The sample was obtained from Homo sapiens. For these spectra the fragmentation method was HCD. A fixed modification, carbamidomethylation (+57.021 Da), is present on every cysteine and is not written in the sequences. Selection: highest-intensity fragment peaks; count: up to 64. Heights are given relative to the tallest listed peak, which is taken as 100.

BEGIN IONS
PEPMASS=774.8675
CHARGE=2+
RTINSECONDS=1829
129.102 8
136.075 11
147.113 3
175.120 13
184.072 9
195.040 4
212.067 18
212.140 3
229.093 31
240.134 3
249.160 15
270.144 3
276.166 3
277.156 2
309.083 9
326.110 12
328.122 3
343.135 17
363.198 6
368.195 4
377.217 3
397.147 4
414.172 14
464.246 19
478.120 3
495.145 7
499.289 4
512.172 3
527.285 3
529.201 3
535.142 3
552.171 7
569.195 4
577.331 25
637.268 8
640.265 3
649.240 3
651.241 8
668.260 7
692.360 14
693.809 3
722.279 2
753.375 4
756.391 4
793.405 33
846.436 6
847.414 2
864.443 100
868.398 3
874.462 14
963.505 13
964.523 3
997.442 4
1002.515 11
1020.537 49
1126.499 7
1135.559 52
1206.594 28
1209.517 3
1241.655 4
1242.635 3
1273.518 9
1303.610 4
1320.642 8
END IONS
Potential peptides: {"NNNADGVATDITSTR": 0.99}
Formula: C60H101N21O27; Calculated monoisotopic mass: 1547.7176 Da; Backbone bonds with an ion: 13 of 14; From protein: Zinc finger CCCH-type antiviral protein 1 (ZC3HAV1, Q7Z2W4); Residues: 429-443; Species: Homo sapiens; Residues whose order the peaks leave open: none
Fragment annotation: 864.44 (y8); 1135.56 (y11); 1020.54 (y10); 793.41 (y7); 229.09 (b2); 1206.59 (y12); 577.33 (y5); 464.25 (y4); 212.07 (b2-NH3); 343.14 (b3); 414.17 (b4); 692.36 (y6); 963.51 (y9); 175.12 (y1); 326.11 (b3-NH3); 1002.52 (y10-H2O); 1320.64 (y13); 668.26 (b7-NH3); 846.44 (y8-H2O); 363.20 (y3); 569.20 (b6-NH3); 1303.61 (y13-NH3); 397.15 (b4-NH3); 529.20 (b5); 512.17 (b5-NH3); 276.17 (y2); 847.41 (y8-NH3)